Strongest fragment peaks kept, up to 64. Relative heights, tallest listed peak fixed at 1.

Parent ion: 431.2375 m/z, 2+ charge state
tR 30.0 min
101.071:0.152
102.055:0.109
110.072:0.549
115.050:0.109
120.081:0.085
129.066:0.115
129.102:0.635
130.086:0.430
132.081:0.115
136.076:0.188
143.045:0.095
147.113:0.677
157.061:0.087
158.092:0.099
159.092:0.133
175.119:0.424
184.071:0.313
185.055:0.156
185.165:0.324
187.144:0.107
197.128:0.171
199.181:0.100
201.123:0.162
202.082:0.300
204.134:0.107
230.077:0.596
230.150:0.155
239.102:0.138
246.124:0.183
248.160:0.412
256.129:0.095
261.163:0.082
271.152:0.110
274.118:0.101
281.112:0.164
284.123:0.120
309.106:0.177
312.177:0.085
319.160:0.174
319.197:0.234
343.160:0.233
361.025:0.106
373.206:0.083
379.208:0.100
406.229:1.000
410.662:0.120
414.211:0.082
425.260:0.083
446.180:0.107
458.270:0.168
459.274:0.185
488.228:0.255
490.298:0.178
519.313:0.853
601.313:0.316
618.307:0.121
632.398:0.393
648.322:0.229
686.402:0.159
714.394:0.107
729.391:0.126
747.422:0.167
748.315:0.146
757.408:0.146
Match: NDLISATK
Estimated confidence: 50%
Could also be: NDLLSATK, probability 50%
I/L variants: identical fragment masses.
What each peak is, taking the likeliest candidate: [(147.113, "y1"), (248.160, "y2"), (319.197, "y3"), (406.229, "y4"), (519.313, "y5"), (632.398, "y6"), (747.422, "y7"), (230.077, "b2"), (343.160, "b3"), (129.102, "y1-H2O"), (130.086, "y1-NH3"), (230.150, "y2-H2O"), (202.082, "a2"), (373.206, "ISAT internal")]

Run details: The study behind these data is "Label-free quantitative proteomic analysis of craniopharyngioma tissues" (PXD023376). The sample was sourced from Homo sapiens. Recorded for this sample: material: tumor tissue; clinical group: papillary craniopharyngioma. The enzyme used for digestion was trypsin. Instrument = Q Exactive Plus; fragmentation = HCD.